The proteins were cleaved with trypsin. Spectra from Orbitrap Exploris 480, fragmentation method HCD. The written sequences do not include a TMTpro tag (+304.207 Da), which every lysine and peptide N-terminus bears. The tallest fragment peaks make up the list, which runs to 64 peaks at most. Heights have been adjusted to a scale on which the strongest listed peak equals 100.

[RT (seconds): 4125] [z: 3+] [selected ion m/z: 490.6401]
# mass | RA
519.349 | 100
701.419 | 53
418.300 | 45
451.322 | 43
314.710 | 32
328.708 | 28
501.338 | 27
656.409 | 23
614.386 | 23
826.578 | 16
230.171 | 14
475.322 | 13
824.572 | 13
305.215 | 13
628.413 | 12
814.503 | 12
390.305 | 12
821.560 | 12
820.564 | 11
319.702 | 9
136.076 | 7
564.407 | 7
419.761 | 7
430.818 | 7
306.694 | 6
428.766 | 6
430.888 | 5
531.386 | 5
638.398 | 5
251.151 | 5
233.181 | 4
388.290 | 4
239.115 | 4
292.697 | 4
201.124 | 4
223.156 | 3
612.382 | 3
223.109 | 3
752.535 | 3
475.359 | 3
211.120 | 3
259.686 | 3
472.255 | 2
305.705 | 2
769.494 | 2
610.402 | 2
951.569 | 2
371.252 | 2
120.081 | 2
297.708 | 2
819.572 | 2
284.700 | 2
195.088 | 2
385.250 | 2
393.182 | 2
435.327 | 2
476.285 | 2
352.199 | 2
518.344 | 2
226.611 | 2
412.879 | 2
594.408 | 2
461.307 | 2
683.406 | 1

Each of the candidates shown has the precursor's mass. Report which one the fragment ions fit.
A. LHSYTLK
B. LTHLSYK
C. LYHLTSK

B = LTHLSYK. Compare the matched b and y ions: 3 for A, 13 for B and 2 for C.

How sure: secure, 99%
Labelled peaks: {"451.32": "y1+ +K", "614.39": "y2+ +Y", "701.42": "y3+ +S", "814.50": "y4+ +L", "951.57": "y5+ +H", "476.29": "y5++", "418.30": "b1+ +L", "519.35": "b2+ +T", "656.41": "b3+ +H", "328.71": "b3++", "769.49": "b4+ +L", "385.25": "b4++", "428.77": "b5++ +S", "683.41": "y3-H2O+", "501.34": "b2-H2O+", "638.40": "b3-H2O+", "319.70": "b3-H2O++", "419.76": "b5-H2O++", "390.31": "a1+", "628.41": "a3+", "201.12": "LS internal", "211.12": "TH-CO internal", "223.16": "HL-CO internal", "239.12": "TH internal", "251.15": "HL internal", "352.20": "THL internal", "136.08": "imm Y", "305.22": "whole tag"}